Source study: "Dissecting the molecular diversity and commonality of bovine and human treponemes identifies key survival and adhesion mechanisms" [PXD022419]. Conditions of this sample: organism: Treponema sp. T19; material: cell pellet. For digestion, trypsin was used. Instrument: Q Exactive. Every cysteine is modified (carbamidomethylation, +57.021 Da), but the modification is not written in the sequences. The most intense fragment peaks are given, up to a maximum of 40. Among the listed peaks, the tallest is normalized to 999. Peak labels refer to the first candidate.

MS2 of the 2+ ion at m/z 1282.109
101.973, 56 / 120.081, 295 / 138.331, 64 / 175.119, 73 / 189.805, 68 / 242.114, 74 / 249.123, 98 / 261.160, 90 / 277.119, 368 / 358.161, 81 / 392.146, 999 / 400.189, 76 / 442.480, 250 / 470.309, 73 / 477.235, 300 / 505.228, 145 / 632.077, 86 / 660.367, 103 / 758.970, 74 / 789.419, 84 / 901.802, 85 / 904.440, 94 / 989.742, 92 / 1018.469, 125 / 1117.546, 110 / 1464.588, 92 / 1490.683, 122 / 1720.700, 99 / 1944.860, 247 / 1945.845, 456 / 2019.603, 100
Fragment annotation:
mz,ion
175.119,y1 +R
660.367,y6
789.419,y7 +E
904.440,y8 +D
1018.469,y9 +N
1117.546,y10 +V
1490.683,y13 +EED
277.119,b2 +FE
392.146,b3 +D
505.228,b4 +I
249.123,a2
477.235,a4
242.114,internal PGS
358.161,internal EDI
120.081,immonium F
Match: FEDIIPGSTLEEDVNDETGVVER (fairly confident, 90%)
Elemental formula: C109H171N27O44
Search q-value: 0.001
Protein match: DNA-directed RNA polymerase subunit beta' (rpoC, A0AA87NRH8)
Observed mass: 2562.203 Da
Stretches of unproven order: F1-E2, I5-L10, E11-D13, T18-E22